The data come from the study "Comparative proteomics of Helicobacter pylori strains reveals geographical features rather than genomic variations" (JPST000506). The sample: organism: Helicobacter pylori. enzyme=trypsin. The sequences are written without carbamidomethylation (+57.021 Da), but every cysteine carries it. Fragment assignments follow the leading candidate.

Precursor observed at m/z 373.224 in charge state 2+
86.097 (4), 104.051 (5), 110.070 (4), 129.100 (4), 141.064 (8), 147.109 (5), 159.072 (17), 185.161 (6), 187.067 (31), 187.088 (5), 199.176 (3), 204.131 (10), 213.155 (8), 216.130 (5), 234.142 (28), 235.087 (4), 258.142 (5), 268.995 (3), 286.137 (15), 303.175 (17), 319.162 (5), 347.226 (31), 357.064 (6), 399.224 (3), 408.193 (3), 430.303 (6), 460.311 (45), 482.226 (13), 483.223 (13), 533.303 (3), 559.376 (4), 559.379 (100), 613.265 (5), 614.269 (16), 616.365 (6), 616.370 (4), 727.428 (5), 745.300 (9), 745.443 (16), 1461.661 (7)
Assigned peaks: [(86.097, "immonium L/I"), (129.100, "y1-H2O"), (147.109, "y1"), (159.072, "a2"), (187.067, "b2"), (216.130, "y2-H2O"), (234.142, "y2"), (258.142, "a3"), (286.137, "b3"), (347.226, "y3"), (399.224, "b4"), (460.311, "y4"), (559.379, "y5"), (745.443, "precursor")]
Best match: GEVIISK 98%
Modified residues: none | Molecular formula: C33H60N8O11 | Calculated mass: 744.4382 Da | Explained intensity: 63% | Bond coverage: 5 of 6 | Taxon: Helicobacter pylori | Stretches of unproven order: G1-E2